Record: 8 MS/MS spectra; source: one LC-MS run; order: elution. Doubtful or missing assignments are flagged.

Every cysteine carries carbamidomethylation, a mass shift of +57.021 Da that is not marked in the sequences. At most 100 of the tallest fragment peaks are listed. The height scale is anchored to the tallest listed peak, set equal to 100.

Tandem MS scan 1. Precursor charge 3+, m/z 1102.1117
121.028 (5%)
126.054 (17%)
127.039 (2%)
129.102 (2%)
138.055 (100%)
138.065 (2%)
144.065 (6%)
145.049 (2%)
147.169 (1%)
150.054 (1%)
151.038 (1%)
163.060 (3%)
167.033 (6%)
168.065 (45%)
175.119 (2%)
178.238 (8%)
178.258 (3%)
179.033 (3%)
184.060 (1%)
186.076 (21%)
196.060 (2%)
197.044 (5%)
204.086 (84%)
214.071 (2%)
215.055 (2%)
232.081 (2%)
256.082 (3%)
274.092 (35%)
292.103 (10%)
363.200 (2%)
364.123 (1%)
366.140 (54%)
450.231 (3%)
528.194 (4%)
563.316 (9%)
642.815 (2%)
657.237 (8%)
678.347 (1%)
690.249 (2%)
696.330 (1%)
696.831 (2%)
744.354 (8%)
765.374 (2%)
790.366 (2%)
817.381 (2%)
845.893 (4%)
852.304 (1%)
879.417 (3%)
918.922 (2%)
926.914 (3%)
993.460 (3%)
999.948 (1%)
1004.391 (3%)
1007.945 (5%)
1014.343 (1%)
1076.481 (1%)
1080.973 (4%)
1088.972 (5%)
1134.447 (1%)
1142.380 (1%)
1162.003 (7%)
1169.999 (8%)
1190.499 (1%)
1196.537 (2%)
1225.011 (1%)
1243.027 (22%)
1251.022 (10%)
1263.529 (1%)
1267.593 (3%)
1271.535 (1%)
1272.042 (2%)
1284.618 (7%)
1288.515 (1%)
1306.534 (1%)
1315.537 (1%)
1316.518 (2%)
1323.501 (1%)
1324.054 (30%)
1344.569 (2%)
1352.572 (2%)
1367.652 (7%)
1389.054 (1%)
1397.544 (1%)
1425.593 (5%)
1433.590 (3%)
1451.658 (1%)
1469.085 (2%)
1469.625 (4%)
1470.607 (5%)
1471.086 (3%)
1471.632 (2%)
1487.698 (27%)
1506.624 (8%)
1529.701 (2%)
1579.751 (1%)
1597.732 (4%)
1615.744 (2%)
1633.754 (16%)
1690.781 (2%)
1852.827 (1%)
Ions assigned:
| m/z | ion |
|---|---|
| 175.12 | y1 +R |
| 363.20 | y3 +ST |
| 450.23 | y4 +S |
| 563.32 | y5 +I |
| 678.35 | y6 +D |
| 765.37 | y7 +S |
| 879.42 | y8 +N |
| 993.46 | y9 +N |
| 817.38 | b7-H2O |
| 138.06 | HexNAc fragment oxonium |
| 144.07 | HexNAc fragment oxonium |
| 168.07 | HexNAc-2H2O oxonium |
| 186.08 | HexNAc-H2O oxonium |
| 204.09 | HexNAc oxonium |
| 274.09 | NeuAc-H2O oxonium |
| 292.10 | NeuAc oxonium |
| 366.14 | HexHexNAc oxonium |
| 528.19 | Hex2HexNAc oxonium |
| 642.82 | Y0++ |
| 657.24 | HexHexNAcNeuAc oxonium |
| 744.35 | Y1++ |
| 845.89 | Y2++ |
| 918.92 | Y2+Fuc++ |
| 926.91 | Y3++ |
| 1007.95 | Y4++ |
| 1088.97 | Y5++ |
| 1284.62 | Y0 |
| 1487.70 | Y1 |
| 1633.75 | Y1+Fuc |
| 1690.78 | Y2 |
| 1852.83 | Y3 |
Leading candidate: YKN[+2018.7084]NSDISSTR via the M+1 peak - 90%

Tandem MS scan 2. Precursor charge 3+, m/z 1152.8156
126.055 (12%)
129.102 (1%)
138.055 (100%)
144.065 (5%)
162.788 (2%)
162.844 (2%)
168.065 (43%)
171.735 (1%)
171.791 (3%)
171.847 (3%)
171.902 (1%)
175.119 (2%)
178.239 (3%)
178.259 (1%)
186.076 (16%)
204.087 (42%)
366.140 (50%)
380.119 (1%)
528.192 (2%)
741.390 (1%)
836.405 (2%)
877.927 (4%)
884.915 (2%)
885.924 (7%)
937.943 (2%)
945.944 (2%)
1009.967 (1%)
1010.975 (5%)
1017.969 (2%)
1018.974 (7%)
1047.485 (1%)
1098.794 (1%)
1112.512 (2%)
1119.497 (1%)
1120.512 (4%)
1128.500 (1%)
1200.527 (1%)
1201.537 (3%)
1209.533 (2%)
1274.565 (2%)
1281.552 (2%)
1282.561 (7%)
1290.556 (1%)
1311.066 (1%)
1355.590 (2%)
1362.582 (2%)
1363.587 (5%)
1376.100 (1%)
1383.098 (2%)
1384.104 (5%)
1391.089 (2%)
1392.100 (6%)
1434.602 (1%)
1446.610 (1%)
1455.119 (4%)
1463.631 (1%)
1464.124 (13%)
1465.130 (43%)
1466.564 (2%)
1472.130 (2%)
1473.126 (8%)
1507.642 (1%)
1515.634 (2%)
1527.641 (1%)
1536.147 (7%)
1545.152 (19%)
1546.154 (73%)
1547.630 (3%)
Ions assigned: no assignments
Leading candidate: none found

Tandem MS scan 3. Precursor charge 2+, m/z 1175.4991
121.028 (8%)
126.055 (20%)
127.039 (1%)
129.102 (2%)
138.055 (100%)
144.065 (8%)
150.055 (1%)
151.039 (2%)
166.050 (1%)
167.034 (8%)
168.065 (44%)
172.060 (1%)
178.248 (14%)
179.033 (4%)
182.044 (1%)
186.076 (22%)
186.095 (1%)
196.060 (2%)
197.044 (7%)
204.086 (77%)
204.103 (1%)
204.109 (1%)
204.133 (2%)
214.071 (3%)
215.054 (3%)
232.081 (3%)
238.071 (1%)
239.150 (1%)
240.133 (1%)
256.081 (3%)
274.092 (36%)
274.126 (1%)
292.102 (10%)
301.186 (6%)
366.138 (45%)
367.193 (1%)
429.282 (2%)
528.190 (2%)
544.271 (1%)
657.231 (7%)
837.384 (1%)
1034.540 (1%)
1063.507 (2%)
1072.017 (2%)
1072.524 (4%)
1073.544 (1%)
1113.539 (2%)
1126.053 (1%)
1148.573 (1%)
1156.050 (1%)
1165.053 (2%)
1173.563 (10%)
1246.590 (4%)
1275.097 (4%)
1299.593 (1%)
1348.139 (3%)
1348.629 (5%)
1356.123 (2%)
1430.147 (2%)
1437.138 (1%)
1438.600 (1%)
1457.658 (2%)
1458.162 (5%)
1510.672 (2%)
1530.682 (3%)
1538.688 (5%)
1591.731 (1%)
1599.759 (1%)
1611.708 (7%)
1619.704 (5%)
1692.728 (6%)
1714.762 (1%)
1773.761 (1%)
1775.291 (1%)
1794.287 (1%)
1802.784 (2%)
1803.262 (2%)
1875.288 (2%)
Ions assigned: no assignments
Leading candidate: no peptide assigned

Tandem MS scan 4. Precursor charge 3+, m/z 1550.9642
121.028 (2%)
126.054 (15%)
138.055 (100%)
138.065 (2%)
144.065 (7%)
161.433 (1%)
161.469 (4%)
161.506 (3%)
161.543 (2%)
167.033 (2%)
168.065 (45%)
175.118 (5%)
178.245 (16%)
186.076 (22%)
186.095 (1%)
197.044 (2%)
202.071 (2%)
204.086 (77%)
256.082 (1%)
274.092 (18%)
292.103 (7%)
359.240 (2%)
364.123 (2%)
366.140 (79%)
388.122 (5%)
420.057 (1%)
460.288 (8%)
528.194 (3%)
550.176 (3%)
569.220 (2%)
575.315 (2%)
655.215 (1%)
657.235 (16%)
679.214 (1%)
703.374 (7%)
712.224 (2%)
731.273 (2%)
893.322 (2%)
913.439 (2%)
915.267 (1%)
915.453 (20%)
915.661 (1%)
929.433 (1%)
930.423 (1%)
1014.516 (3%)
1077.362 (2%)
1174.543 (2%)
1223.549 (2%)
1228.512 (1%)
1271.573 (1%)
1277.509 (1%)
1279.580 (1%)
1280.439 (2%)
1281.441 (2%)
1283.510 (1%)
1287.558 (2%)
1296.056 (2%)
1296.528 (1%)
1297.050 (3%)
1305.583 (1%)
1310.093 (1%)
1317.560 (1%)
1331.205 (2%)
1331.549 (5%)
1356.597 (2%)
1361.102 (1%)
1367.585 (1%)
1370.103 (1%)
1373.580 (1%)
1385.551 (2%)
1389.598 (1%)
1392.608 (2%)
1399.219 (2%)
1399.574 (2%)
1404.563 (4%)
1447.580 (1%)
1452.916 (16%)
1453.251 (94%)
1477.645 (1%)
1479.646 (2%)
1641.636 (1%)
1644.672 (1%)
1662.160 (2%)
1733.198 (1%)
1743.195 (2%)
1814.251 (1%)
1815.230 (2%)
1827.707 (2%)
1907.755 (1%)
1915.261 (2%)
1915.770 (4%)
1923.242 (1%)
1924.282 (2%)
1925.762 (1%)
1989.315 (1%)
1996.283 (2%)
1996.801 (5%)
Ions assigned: no assignments
Leading candidate: not identified

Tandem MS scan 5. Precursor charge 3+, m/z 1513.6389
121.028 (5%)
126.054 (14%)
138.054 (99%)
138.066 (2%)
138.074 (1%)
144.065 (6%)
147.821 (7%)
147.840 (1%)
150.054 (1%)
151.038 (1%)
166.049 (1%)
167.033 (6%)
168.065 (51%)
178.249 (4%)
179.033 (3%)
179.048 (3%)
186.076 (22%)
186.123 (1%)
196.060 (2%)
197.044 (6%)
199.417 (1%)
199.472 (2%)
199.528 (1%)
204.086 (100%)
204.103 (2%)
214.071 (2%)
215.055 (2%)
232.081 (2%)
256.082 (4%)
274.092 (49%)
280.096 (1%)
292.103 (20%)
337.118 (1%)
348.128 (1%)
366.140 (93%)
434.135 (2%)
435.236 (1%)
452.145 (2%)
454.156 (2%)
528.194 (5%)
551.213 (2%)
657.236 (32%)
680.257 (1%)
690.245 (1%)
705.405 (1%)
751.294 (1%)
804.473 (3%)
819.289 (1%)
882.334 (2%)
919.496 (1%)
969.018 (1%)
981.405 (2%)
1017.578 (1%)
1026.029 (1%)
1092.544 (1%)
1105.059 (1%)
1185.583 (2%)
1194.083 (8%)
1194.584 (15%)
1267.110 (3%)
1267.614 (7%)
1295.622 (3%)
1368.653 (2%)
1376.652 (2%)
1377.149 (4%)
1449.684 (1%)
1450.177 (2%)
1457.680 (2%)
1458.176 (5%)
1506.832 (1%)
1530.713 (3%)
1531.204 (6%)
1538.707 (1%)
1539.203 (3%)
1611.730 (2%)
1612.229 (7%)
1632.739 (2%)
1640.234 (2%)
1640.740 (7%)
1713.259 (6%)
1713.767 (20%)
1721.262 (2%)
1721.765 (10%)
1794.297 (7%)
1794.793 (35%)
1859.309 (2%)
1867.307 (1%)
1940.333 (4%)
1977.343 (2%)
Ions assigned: no assignments
Leading candidate: unidentified

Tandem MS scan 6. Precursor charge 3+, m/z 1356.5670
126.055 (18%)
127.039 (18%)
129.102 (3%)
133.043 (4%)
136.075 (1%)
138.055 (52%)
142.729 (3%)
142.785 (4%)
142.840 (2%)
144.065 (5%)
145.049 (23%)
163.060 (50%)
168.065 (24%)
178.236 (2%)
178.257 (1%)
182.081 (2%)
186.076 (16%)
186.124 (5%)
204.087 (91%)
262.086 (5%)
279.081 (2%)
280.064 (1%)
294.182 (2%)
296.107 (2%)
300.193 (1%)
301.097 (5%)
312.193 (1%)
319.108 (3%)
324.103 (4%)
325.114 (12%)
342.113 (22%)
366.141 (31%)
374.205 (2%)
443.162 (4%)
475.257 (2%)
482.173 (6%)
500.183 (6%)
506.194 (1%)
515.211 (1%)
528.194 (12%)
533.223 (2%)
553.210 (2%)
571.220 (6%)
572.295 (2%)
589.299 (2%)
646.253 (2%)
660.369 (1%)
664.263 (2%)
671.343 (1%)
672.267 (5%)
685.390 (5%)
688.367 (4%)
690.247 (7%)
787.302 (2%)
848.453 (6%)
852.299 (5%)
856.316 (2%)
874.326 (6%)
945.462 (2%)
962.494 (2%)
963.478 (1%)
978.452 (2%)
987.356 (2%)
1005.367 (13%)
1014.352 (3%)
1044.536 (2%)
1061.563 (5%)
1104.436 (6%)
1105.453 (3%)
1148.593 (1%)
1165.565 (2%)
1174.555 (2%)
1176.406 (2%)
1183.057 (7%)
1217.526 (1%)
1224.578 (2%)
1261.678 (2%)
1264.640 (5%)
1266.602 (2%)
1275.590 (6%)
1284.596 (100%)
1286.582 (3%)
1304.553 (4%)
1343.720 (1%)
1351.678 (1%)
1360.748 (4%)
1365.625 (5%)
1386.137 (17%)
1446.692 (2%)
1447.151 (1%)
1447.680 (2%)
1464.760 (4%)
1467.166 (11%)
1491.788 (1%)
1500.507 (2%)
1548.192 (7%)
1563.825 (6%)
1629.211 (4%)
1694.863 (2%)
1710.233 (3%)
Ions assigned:
| m/z | ion |
|---|---|
| 182.08 | y1 +Y |
| 342.11 | y2 +C |
| 443.16 | y3 +T |
| 500.18 | y4 +G |
| 571.22 | y5 +A |
| 672.27 | y6 +T |
| 787.30 | y7 +D |
| 874.33 | y8 +S |
| 1005.37 | y9 +M |
| 1104.44 | y10 +V |
| 1217.53 | y11 +L |
| 1304.55 | y12 +S |
| 374.21 | b4 |
| 685.39 | b7 +PTL |
| 848.45 | b8 +Y |
| 962.49 | b9 +N |
| 1061.56 | b10 +V |
| 1148.59 | b11 +S |
| 1261.68 | b12 +L |
| 1360.75 | b13 +V |
| 1491.79 | b14 +M |
| 324.10 | y2-H2O |
| 482.17 | y4-H2O |
| 553.21 | y5-H2O |
| 856.32 | y8-H2O |
| 987.36 | y9-H2O |
| 945.46 | b9-NH3 |
| 1044.54 | b10-NH3 |
| 1343.72 | b13-NH3 |
| 138.06 | HexNAc fragment oxonium |
| 144.07 | HexNAc fragment oxonium |
| 168.07 | HexNAc-2H2O oxonium |
| 186.08 | HexNAc-H2O oxonium |
| 204.09 | HexNAc oxonium |
| 366.14 | HexHexNAc oxonium |
| 528.19 | Hex2HexNAc oxonium |
| 978.45 | Y3+++ |
| 1183.06 | Y0++ |
| 1284.60 | Y1++ |
| 1386.14 | Y2++ |
| 1467.17 | Y3++ |
| 1548.19 | Y4++ |
| 1629.21 | Y5++ |
| 186.12 | int. GK |
| 262.09 | int. TC |
| 294.18 | int. PTL-H2O |
| 300.19 | int. VSL |
| 301.10 | int. GTC-H2O |
| 312.19 | int. PTL |
| 319.11 | int. GTC |
| 475.26 | int. PTLY |
| 589.30 | int. PTLYN |
| 688.37 | int. PTLYNV |
| 133.04 | C(cam) immonium |
| 136.08 | Y immonium |
Leading candidate: STGKPTLYN[+1702.5813]VSLVMSDTAGTCY - 90%

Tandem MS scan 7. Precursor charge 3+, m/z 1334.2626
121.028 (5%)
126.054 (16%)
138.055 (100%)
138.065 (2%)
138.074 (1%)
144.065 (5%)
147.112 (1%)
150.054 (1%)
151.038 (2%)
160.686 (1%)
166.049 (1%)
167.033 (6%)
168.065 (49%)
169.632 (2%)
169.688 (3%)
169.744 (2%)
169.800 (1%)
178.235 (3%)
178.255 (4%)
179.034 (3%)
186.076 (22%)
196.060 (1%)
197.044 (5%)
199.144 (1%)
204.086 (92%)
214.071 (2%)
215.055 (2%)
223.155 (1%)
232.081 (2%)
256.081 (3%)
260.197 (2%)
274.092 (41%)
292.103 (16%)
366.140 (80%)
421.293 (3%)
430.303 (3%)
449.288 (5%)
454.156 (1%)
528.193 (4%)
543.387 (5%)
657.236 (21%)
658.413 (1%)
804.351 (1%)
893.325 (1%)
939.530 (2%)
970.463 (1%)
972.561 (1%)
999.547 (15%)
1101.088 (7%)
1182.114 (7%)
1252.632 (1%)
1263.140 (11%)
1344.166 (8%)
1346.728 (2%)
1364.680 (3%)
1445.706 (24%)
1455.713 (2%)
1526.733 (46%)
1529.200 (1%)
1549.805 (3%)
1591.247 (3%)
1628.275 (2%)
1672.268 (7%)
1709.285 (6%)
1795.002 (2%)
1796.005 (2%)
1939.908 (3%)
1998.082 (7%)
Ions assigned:
| m/z | ion |
|---|---|
| 147.11 | y1 +K |
| 260.20 | y2 +I |
| 430.30 | y4 +GL |
| 543.39 | y5 +I |
| 658.41 | y6 +D |
| 1346.73 | y12 |
| 199.14 | b2 +VV |
| 449.29 | b4 +LH |
| 1252.63 | b11 |
| 421.29 | a4 |
| 138.06 | HexNAc fragment oxonium |
| 144.07 | HexNAc fragment oxonium |
| 168.07 | HexNAc-2H2O oxonium |
| 186.08 | HexNAc-H2O oxonium |
| 204.09 | HexNAc oxonium |
| 274.09 | NeuAc-H2O oxonium |
| 292.10 | NeuAc oxonium |
| 366.14 | HexHexNAc oxonium |
| 528.19 | Hex2HexNAc oxonium |
| 657.24 | HexHexNAcNeuAc oxonium |
| 999.55 | Y1++ |
| 1101.09 | Y2++ |
| 1182.11 | Y3++ |
| 1263.14 | Y4++ |
| 1344.17 | Y5++ |
| 1795.00 | Y0 |
| 1998.08 | Y1 |
| 1796.01 | Y0 M+1 |
Leading candidate: VVLHPN[+2204.7724]YSQVDIGLIK via the M+1 peak - 90%

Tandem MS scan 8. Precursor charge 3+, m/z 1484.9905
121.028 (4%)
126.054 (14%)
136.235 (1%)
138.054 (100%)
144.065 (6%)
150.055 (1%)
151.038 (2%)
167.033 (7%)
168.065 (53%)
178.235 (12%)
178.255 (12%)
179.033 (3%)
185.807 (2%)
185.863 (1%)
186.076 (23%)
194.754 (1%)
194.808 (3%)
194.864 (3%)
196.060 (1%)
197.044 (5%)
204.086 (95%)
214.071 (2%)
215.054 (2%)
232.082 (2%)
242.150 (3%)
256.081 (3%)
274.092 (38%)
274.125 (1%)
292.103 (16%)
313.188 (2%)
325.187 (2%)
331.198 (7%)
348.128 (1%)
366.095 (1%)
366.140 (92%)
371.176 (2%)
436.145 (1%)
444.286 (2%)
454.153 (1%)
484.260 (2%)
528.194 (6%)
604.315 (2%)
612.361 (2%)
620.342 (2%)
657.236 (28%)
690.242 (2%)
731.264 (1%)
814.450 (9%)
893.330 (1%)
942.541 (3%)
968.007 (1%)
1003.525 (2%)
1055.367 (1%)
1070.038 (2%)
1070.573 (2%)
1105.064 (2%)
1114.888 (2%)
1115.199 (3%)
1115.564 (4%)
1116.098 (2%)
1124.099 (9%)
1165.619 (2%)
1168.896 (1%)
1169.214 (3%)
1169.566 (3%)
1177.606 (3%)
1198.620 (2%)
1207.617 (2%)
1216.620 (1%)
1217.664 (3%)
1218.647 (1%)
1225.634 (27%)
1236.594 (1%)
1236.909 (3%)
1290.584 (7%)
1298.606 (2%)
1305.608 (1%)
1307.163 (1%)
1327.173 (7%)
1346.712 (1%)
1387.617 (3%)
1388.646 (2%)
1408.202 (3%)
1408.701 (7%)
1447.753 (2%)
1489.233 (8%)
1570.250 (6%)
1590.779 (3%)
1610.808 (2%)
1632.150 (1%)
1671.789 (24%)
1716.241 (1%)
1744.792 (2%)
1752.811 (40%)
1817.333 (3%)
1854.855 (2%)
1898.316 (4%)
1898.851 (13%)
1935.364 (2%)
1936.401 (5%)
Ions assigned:
| m/z | ion |
|---|---|
| 331.20 | y3 +PSK |
| 444.29 | y4 +L |
| 604.32 | y5 +C |
| 814.45 | y7 +PI |
| 942.54 | y8 +K |
| 1217.66 | y10 +FQ |
| 1346.71 | y11 +E |
| 1447.75 | y12 +T |
| 1610.81 | y13 +Y |
| 968.01 | y16++ +PLN |
| 1003.53 | y17++ +A |
| 242.15 | b2 +LQ |
| 313.19 | b3 +A |
| 1177.61 | b10 |
| 620.34 | b6-NH3 |
| 138.05 | HexNAc fragment oxonium |
| 144.07 | HexNAc fragment oxonium |
| 168.07 | HexNAc-2H2O oxonium |
| 186.08 | HexNAc-H2O oxonium |
| 204.09 | HexNAc oxonium |
| 274.09 | NeuAc-H2O oxonium |
| 292.10 | NeuAc oxonium |
| 366.14 | HexHexNAc oxonium |
| 528.19 | Hex2HexNAc oxonium |
| 657.24 | HexHexNAcNeuAc oxonium |
| 1124.10 | Y0++ |
| 1225.63 | Y1++ |
| 1327.17 | Y2++ |
| 1408.20 | Y3++ |
| 1489.23 | Y4++ |
| 1570.25 | Y5++ |
| 325.19 | int. PLN |
| 371.18 | int. PIC |
| 484.26 | int. PICL |
| 1408.70 | Y3++ M+1 |
Leading candidate: LQAPLN[+2204.7724]YTEFQKPICLPSK via the M+1 peak - 90%

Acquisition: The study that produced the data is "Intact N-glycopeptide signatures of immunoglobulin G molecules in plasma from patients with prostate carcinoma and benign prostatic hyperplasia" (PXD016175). Sampled organism(s): Homo sapiens. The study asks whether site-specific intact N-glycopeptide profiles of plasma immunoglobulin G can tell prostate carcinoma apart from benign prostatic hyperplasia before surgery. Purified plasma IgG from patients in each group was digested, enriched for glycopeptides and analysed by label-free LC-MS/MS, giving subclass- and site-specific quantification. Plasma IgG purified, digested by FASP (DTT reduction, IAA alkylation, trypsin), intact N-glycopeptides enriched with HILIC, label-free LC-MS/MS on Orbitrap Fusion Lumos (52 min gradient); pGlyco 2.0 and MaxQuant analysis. Protease: trypsin. Run on Orbitrap Fusion Lumos, fragmented with HCD.